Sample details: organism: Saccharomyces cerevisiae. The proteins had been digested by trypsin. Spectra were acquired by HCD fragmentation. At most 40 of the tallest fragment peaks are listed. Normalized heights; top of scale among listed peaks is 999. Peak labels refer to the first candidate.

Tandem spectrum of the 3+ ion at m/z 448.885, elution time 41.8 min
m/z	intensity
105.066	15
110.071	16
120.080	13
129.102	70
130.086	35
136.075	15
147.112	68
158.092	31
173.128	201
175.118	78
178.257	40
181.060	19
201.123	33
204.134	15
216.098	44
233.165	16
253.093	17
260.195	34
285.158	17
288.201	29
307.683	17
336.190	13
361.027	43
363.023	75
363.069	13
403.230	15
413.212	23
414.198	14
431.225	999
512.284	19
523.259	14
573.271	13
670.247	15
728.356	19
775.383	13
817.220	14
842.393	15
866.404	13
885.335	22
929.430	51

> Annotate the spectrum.
110.071 imm H, 129.102 y1-H2O, 130.086 y1-NH3, 147.112 y1, 173.128 a2, 201.123 b2, 260.195 y2, 512.284 y4, 728.356 y6, 842.393 y7, 929.430 y8

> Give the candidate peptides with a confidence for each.
SISQSNSEHDIK 99%

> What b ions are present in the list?
b2.

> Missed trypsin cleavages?
Missed sites: 0.